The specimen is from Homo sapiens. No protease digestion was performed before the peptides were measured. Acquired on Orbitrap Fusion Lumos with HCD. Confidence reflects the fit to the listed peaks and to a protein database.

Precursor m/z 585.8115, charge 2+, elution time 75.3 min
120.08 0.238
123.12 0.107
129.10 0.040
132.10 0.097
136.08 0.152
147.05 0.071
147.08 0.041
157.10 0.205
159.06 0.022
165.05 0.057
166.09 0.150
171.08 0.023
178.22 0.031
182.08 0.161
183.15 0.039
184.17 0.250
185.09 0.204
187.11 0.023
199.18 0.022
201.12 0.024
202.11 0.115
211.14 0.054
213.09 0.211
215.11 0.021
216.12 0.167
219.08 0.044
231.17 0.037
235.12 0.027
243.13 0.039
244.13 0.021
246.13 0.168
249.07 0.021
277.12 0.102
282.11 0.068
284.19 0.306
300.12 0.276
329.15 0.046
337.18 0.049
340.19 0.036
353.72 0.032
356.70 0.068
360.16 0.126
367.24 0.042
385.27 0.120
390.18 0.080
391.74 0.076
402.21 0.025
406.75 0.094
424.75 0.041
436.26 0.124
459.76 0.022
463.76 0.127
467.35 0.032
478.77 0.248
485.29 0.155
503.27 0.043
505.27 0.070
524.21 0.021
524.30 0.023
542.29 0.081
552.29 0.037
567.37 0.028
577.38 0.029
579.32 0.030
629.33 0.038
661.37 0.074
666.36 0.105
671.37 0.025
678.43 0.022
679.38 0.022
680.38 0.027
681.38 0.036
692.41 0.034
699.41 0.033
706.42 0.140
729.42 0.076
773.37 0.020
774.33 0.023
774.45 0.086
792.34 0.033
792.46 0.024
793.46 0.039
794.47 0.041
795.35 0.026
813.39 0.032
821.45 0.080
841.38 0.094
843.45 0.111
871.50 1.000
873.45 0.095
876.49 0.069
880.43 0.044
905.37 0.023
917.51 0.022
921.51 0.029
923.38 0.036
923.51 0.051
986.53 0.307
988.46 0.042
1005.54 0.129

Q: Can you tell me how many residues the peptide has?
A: Length: 10 residues.

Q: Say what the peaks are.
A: y1 at 166.09, y4 at 505.27, y5 at 661.37, y6 at 774.45, y7 at 871.50, y7 2+ at 436.26, y8 at 986.53, y9 2+ at 542.29, b2 at 185.09, b3 at 300.12, b6 at 666.36, b8 at 876.49, b9 at 1005.54, b9 2+ at 503.27, y2-H2O at 277.12, b3-H2O at 282.11, a2 at 157.10, int(PLE) at 340.19, int(PLR) at 367.24, int(PLRPL) at 577.38, int(PDPLR) at 579.32, int(PLRPLE) at 706.42, imm(F) at 120.08

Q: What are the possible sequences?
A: SPDPLRPLEF
Confidence in the match: 0.99

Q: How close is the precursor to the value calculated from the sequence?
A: Using the theoretical m/z of 585.8113, one obtains an error of +0.3 ppm.

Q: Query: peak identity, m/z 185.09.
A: Identity of m/z 185.09: b2 - the first 2 residues (SP), charge 1+.

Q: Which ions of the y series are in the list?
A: y1, y4, y5, y6, y7, y8 and y9.